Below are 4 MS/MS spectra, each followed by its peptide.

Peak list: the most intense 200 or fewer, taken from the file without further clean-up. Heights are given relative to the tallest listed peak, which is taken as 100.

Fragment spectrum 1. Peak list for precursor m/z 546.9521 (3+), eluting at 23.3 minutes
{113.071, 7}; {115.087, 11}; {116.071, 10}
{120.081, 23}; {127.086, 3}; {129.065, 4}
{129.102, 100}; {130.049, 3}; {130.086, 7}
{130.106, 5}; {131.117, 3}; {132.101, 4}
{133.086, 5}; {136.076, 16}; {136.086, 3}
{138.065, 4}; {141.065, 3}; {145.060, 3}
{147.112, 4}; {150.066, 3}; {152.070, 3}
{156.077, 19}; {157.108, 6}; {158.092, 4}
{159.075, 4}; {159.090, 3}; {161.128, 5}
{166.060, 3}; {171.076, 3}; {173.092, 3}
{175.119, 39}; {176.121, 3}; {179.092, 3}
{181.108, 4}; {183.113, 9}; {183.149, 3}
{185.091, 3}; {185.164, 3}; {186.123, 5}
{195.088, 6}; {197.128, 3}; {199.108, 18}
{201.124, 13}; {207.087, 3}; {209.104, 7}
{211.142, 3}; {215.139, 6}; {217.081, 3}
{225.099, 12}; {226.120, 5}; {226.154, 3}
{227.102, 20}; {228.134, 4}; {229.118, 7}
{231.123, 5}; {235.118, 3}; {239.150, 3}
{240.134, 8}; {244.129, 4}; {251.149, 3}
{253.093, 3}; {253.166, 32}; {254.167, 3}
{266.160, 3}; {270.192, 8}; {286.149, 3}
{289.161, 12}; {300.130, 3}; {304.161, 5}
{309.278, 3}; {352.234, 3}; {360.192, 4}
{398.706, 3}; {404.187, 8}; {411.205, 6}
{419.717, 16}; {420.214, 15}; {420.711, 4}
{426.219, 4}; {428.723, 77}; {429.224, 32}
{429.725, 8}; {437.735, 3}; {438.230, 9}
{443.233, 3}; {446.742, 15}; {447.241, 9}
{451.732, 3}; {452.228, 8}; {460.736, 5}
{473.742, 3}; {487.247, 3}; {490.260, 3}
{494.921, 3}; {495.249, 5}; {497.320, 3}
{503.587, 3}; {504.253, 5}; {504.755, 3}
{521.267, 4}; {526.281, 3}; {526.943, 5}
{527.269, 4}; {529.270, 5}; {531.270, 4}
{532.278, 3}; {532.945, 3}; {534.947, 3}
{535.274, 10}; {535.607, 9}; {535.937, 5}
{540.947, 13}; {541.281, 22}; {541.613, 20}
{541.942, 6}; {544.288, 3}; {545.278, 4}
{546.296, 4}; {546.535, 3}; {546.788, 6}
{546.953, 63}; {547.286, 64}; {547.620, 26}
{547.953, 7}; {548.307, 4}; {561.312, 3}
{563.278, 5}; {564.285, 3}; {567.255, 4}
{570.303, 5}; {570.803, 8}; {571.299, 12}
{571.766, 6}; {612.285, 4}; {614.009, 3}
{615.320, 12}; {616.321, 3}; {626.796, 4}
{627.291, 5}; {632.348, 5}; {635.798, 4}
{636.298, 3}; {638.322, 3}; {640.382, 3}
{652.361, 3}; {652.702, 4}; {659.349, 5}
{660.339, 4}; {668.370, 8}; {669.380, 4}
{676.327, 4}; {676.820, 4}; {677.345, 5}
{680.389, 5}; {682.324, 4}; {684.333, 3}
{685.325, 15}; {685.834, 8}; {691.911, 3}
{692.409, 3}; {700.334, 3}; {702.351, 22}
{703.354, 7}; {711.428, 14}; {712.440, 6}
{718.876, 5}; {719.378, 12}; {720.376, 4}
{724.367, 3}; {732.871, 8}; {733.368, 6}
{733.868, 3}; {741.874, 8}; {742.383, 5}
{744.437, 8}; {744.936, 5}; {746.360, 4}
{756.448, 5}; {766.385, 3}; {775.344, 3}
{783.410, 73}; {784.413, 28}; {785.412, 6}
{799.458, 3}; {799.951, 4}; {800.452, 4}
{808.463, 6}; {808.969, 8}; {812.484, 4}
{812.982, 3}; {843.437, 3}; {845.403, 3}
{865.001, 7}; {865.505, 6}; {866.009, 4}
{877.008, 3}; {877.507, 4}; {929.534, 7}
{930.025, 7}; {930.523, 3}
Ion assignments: 175.119 = y(1) +R, 304.161 = y(2) +E, 561.312 = y(4) +TR, 632.348 = y(5) +A, 719.378 = y(6) +S, 360.192 = y(6)^2, 428.723 = y(7)^2 +H, 571.766 = y(10)^2 +GND, 635.798 = y(11)^2 +Q, 685.325 = y(12)^2 +V, 270.192 = b(2) +LR, 497.320 = b(4) +VQ, 783.410 = b(7) +GND, 460.736 = b(8)^2 +H, 504.253 = b(9)^2 +S, 732.871 = b(13)^2, 157.108 = y(1)-H2O, 158.092 = y(1)-NH3, 286.149 = y(2)-H2O, 443.233 = y(3)-NH3, 544.288 = y(4)-NH3, 615.320 = y(5)-NH3, 702.351 = y(6)-NH3, 419.717 = y(7)-H2O^2, 420.214 = y(7)-NH3^2, 626.796 = y(11)-H2O^2, 627.291 = y(11)-NH3^2, 676.327 = y(12)-H2O^2, 676.820 = y(12)-NH3^2, 253.166 = b(2)-NH3, 127.086 = b(2)-NH3^2, 352.234 = b(3)-NH3, 766.385 = b(7)-NH3, 451.732 = b(8)-H2O^2, 452.228 = b(8)-NH3^2, 495.249 = b(9)-H2O^2, 659.349 = b(12)-H2O^2, 540.947 = p-H2O^3, 541.281 = p-NH3^3, 546.953 = p^3, 141.065 = int SA-H2O, 159.075 = int SA, 173.092 = int AT, 207.087 = int HS-H2O, 225.099 = int HS, 228.134 = int VQ, 253.093 = int DH, 300.130 = int QGN, 176.121 = y(1) 13C, 254.167 = b(2)-NH3 13C, 420.711 = y(7)-NH3^2 13C, 429.224 = y(7)^2 13C, 429.725 = y(7)^2 13C2, 504.755 = b(9)^2 13C, 541.613 = p-NH3^3 13C, 547.286 = p^3 13C, 547.620 = p^3 13C2, 547.953 = p^3 13C3, 616.321 = y(5)-NH3 13C, 636.298 = y(11)^2 13C, 703.354 = y(6)-NH3 13C, 720.376 = y(6) 13C, 733.368 = b(13)^2 13C, 733.868 = b(13)^2 13C2, 784.413 = b(7) 13C, 785.412 = b(7) 13C2
Best hit: LRVQGNDHSATRER (0.99)
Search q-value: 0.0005

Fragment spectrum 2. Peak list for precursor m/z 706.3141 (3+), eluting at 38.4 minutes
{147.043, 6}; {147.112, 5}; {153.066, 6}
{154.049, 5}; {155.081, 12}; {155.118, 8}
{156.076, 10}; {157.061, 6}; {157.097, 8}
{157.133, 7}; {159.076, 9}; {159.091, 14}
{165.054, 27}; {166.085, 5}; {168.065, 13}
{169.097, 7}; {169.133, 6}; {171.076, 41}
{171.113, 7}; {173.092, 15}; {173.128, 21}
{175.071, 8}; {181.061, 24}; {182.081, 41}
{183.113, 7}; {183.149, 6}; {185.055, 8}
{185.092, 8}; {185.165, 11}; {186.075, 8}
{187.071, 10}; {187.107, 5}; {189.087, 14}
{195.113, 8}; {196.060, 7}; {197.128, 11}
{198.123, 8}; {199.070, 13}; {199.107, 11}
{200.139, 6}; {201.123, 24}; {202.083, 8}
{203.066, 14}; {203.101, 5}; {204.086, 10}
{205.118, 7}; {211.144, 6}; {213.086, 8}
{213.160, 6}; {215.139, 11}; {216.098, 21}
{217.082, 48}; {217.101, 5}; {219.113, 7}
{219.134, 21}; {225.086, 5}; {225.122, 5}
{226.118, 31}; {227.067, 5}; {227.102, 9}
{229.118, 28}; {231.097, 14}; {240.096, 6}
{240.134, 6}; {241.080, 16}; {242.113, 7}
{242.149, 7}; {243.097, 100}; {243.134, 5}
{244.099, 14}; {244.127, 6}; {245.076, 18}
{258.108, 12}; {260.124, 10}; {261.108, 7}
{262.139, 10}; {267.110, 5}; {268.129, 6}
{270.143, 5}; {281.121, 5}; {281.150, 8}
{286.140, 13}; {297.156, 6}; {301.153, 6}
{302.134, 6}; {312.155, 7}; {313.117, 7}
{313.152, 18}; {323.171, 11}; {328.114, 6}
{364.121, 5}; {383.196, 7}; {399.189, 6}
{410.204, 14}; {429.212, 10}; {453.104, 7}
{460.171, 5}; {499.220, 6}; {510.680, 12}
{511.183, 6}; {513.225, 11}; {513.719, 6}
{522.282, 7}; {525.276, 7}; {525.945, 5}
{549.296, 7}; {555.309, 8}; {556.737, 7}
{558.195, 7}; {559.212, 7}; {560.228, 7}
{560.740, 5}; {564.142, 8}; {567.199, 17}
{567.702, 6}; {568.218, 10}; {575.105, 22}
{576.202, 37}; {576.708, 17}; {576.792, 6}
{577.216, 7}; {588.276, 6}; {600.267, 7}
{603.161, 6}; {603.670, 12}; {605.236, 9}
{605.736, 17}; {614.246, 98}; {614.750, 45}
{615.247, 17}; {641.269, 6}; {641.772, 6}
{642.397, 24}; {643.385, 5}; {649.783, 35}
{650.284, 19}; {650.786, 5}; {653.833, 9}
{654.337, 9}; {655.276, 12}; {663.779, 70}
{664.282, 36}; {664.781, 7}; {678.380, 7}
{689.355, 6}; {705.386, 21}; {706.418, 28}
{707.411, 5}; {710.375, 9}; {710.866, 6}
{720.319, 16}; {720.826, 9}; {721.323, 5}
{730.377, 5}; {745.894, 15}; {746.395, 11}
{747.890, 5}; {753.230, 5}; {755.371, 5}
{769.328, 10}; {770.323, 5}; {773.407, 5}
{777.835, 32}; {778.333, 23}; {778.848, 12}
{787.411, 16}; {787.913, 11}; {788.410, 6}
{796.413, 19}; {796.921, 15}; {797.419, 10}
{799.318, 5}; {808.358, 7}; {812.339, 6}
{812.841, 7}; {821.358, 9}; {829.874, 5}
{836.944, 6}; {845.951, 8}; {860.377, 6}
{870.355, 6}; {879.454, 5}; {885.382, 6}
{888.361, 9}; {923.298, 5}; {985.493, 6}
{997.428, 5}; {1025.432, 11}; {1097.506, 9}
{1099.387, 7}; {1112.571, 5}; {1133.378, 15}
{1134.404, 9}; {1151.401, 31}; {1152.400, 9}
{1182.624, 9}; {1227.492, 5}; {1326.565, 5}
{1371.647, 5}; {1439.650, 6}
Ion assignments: 219.134 = y(2) +LS, 200.139 = b(2) +KA, 429.212 = b(4) +ND, 888.361 = b(8), 1025.432 = b(9) +H, 513.225 = b(9)^2, 556.737 = b(10)^2 +S, 1227.492 = b(11) +D, 614.246 = b(11)^2, 1326.565 = b(12) +V, 663.779 = b(12)^2, 1439.650 = b(13) +I, 720.319 = b(13)^2, 777.835 = b(14)^2 +D, 821.358 = b(15)^2 +S, 885.382 = b(16)^2 +Q, 201.123 = y(2)-H2O, 183.113 = b(2)-NH3, 297.156 = b(3)-NH3, 870.355 = b(8)-H2O, 605.236 = b(11)-H2O^2, 605.736 = b(11)-NH3^2, 655.276 = b(12)-NH3^2, 769.328 = b(14)-NH3^2, 812.339 = b(15)-H2O^2, 812.841 = b(15)-NH3^2, 997.428 = b(18)-H2O^2, 860.377 = a(8), 302.134 = int SDV, 614.750 = b(11)^2 13C, 615.247 = b(11)^2 13C2, 664.282 = b(12)^2 13C, 664.781 = b(12)^2 13C2, 720.826 = b(13)^2 13C, 721.323 = b(13)^2 13C2, 778.333 = b(14)^2 13C
Best hit: KANDESNEHSDVIDSQELS (0.99)
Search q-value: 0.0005

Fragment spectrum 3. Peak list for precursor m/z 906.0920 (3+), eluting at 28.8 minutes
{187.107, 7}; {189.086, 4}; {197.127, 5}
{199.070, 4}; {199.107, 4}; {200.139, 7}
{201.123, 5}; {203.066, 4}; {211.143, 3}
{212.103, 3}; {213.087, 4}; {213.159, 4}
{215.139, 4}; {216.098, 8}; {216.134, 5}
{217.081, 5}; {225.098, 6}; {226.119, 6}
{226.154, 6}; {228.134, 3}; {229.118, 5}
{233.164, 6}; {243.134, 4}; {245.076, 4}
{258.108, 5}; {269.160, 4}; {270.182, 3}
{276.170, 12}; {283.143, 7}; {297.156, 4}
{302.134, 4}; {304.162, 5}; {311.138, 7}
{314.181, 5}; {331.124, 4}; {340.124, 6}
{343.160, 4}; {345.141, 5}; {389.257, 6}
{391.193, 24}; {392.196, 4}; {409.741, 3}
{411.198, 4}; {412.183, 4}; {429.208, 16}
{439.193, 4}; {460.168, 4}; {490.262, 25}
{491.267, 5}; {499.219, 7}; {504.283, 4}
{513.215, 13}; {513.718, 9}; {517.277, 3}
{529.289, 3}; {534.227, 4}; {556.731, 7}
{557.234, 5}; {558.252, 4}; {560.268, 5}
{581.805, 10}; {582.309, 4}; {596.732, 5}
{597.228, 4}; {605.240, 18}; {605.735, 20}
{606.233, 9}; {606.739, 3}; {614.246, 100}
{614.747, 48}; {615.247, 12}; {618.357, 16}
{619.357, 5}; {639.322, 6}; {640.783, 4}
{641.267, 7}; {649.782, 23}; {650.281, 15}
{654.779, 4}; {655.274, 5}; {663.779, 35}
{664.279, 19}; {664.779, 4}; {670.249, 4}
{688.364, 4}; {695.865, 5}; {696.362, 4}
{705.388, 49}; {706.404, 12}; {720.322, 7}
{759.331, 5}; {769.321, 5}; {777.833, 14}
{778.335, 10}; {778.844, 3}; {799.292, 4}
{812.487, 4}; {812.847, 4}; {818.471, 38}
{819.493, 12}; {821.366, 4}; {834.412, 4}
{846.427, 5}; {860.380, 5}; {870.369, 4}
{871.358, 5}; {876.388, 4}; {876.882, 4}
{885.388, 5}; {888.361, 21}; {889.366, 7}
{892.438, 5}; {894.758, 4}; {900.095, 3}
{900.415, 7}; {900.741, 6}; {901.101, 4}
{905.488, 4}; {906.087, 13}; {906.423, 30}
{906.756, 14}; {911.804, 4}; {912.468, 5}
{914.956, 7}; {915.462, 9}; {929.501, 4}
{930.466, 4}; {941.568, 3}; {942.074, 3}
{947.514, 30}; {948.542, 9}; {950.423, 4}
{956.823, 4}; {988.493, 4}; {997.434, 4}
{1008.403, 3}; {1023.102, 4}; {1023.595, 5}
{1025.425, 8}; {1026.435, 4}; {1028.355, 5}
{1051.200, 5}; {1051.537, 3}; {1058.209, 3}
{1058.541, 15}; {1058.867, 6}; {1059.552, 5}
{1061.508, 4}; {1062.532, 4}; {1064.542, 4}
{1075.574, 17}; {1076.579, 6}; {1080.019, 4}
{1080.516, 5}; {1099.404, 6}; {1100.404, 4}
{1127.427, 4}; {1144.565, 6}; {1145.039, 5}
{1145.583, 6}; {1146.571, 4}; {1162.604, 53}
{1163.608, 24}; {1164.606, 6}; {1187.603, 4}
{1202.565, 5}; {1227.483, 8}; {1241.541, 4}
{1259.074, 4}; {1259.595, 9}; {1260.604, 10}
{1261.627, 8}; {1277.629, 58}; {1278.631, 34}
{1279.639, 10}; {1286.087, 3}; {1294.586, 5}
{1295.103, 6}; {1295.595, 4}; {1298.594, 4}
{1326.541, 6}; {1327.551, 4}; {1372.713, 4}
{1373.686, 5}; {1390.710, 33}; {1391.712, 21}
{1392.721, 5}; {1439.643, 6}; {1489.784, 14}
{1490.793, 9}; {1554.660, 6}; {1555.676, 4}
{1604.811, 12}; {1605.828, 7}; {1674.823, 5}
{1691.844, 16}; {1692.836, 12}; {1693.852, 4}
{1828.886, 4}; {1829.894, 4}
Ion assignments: 304.162 = y(2) +RE, 391.193 = y(3) +S, 490.262 = y(4) +V, 618.357 = y(5) +K, 705.388 = y(6) +S, 818.471 = y(7) +L, 409.741 = y(7)^2, 947.514 = y(8) +E, 1075.574 = y(9) +Q, 1162.604 = y(10) +S, 581.805 = y(10)^2, 1277.629 = y(11) +D, 639.322 = y(11)^2, 1390.710 = y(12) +I, 695.865 = y(12)^2, 1489.784 = y(13) +V, 1604.811 = y(14) +D, 1691.844 = y(15) +S, 846.427 = y(15)^2, 1828.886 = y(16) +H, 914.956 = y(16)^2, 1080.019 = y(19)^2 +SNE, 1259.074 = y(22)^2 +NDE, 1294.586 = y(23)^2 +A, 200.139 = b(2) +KA, 314.181 = b(3) +N, 429.208 = b(4) +D, 558.252 = b(5) +E, 759.331 = b(7) +SN, 888.361 = b(8) +E, 1025.425 = b(9) +H, 513.215 = b(9)^2, 556.731 = b(10)^2 +S, 1227.483 = b(11) +D, 614.246 = b(11)^2, 1326.541 = b(12) +V, 663.779 = b(12)^2, 1439.643 = b(13) +I, 720.322 = b(13)^2, 1554.660 = b(14) +D, 777.833 = b(14)^2, 885.388 = b(16)^2 +SQ, 688.364 = y(6)-NH3, 929.501 = y(8)-H2O, 1058.541 = y(9)-NH3, 529.289 = y(9)-H2O^2, 1145.583 = y(10)-NH3, 1260.604 = y(11)-NH3, 1372.713 = y(12)-H2O, 1373.686 = y(12)-NH3, 1674.823 = y(15)-NH3, 1286.087 = y(23)-NH3^2, 297.156 = b(3)-NH3, 411.198 = b(4)-H2O, 412.183 = b(4)-NH3, 1008.403 = b(9)-NH3, 605.240 = b(11)-H2O^2, 605.735 = b(11)-NH3^2, 654.779 = b(12)-H2O^2, 655.274 = b(12)-NH3^2, 769.321 = b(14)-NH3^2, 812.847 = b(15)-NH3^2, 997.434 = b(18)-H2O^2, 900.095 = p-H2O^3, 900.415 = p-NH3^3, 906.087 = p^3, 187.107 = int VS, 189.086 = int ES-CO, 199.070 = int ES-H2O, 201.123 = int LS, 203.066 = int SD, 213.159 = int VI, 215.139 = int EL-CO, 216.098 = int SQ, 216.134 = int SK, 217.081 = int ES, 225.098 = int HS, 229.118 = int ID, 243.134 = int EL, 245.076 = int DE, 258.108 = int QE, 302.134 = int SDV, 331.124 = int ESN, 340.124 = int HSD, 345.141 = int SQE, 439.193 = int HSDV, 460.168 = int ESNE, 392.196 = y(3) 13C, 491.267 = y(4) 13C, 513.718 = b(9)^2 13C, 557.234 = b(10)^2 13C, 582.309 = y(10)^2 13C, 606.233 = b(11)-NH3^2 13C, 606.739 = b(11)-NH3^2 13C2, 614.747 = b(11)^2 13C, 615.247 = b(11)^2 13C2, 619.357 = y(5) 13C, 664.279 = b(12)^2 13C, 664.779 = b(12)^2 13C2, 696.362 = y(12)^2 13C, 778.335 = b(14)^2 13C, 889.366 = b(8) 13C, 906.423 = p^3 13C, 906.756 = p^3 13C2, 915.462 = y(16)^2 13C, 1026.435 = b(9) 13C, 1059.552 = y(9)-NH3 13C, 1076.579 = y(9) 13C, 1080.516 = y(19)^2 13C, 1163.608 = y(10) 13C, 1164.606 = y(10) 13C2, 1278.631 = y(11) 13C, 1279.639 = y(11) 13C2, 1327.551 = b(12) 13C, 1391.712 = y(12) 13C, 1392.721 = y(12) 13C2, 1490.793 = y(13) 13C, 1555.676 = b(14) 13C, 1605.828 = y(14) 13C, 1692.836 = y(15) 13C, 1693.852 = y(15) 13C2, 1829.894 = y(16) 13C
Best hit: KANDESNEHSDVIDSQELSKVSRE (0.99)
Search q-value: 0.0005

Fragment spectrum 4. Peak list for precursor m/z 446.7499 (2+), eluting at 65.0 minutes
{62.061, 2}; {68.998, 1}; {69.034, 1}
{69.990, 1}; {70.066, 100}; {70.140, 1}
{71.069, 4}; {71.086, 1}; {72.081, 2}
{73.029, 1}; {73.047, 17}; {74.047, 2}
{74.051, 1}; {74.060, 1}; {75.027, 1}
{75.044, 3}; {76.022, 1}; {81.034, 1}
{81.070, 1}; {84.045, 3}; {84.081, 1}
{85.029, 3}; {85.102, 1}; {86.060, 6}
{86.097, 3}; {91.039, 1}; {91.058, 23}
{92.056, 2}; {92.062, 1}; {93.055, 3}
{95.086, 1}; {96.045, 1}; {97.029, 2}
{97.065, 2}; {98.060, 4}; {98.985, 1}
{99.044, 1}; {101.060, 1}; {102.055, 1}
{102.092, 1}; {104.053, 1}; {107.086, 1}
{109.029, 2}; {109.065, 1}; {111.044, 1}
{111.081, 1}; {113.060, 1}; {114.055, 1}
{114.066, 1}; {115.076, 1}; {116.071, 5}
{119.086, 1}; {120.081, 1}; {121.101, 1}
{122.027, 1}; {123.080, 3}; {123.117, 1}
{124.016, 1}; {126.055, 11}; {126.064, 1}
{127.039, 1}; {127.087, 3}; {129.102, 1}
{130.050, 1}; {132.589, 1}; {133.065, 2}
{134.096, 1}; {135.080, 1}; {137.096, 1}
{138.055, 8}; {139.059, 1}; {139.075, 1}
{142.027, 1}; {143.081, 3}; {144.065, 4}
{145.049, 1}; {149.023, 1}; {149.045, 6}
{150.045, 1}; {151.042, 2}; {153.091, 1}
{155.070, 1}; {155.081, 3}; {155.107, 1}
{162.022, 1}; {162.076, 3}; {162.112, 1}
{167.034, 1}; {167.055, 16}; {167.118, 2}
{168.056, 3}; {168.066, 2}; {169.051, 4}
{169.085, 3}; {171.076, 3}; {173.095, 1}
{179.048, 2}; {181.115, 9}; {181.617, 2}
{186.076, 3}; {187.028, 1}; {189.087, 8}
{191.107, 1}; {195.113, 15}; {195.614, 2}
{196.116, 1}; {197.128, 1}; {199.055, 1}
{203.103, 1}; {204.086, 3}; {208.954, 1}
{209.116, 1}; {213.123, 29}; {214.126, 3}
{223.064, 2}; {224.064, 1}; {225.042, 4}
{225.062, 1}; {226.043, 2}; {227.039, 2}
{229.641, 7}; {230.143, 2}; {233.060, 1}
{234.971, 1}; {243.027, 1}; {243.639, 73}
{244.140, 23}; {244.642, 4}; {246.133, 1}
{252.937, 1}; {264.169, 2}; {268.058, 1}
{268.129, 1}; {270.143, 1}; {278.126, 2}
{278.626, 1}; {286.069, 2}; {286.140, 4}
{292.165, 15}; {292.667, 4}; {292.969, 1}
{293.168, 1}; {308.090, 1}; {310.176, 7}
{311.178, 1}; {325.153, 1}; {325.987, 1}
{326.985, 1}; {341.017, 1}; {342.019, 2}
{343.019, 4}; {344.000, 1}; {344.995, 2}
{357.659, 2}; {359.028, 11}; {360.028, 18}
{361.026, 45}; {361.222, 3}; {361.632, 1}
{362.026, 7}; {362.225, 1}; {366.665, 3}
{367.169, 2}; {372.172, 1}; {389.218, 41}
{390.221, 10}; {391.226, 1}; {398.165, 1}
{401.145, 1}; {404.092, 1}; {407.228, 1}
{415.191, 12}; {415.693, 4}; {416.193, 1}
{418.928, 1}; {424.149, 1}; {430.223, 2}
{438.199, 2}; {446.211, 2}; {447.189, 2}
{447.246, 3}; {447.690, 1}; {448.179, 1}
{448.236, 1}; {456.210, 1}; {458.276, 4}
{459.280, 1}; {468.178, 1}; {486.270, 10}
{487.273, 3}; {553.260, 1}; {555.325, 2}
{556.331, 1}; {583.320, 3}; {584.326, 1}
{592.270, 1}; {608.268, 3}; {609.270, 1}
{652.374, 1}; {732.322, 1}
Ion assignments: 116.071 = y(1) +P, 213.123 = y(2) +P, 310.176 = y(3) +P, 407.228 = y(4) +P, 195.113 = b(2) +PP, 292.165 = b(3) +P, 389.218 = b(4) +P, 486.270 = b(5) +P, 583.320 = b(6) +P, 98.060 = y(1)-H2O, 167.118 = a(2), 264.169 = a(3), 361.222 = a(4), 458.276 = a(5), 555.325 = a(6), 70.066 = imm(P), 71.069 = imm(P) 13C, 196.116 = b(2) 13C, 214.126 = y(2) 13C, 293.168 = b(3) 13C, 311.178 = y(3) 13C, 362.225 = a(4) 13C, 390.221 = b(4) 13C, 391.226 = b(4) 13C2, 459.280 = a(5) 13C, 487.273 = b(5) 13C, 556.331 = a(6) 13C, 584.326 = b(6) 13C
Best hit: PPPPPPPPP (0.90); or PLAFGPPPP (0.05)
Another sequence also explains some of the peaks.
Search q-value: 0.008

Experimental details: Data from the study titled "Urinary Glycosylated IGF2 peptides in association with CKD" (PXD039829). Sample: Homo sapiens. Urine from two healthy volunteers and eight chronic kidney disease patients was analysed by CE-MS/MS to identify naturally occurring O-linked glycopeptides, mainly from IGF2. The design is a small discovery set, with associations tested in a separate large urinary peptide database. No protease step here; the peptides were measured undigested.